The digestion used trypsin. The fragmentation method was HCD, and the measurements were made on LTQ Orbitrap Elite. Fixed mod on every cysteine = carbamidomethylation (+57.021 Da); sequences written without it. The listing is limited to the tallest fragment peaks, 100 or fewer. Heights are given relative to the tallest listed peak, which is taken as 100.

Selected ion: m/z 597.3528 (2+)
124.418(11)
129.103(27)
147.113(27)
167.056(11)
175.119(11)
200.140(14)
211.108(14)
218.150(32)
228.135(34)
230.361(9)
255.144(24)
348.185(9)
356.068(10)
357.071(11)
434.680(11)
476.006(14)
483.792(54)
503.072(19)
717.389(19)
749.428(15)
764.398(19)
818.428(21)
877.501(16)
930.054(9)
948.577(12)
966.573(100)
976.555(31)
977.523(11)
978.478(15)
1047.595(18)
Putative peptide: VQPARPDLVAK
Confidence: 99%
Not ruled out: none in contention
Modified residues: none
Molecular formula: C53H92N16O15
Monoisotopic mass: 1192.6928 Da
Share of listed intensity explained: 63%
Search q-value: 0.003
Order not shown by the fragments: V1-Q2, P3-D7
Fragment matches: 147.113 y(1), 218.150 y(2), 966.573 y(9), 483.792 y(9)++, 228.135 b(2), 764.398 b(7), 877.501 b(8), 976.555 b(9), 1047.595 b(10), 129.103 y(1)-H2O, 948.577 y(9)-H2O, 211.108 b(2)-NH3, 200.140 a(2)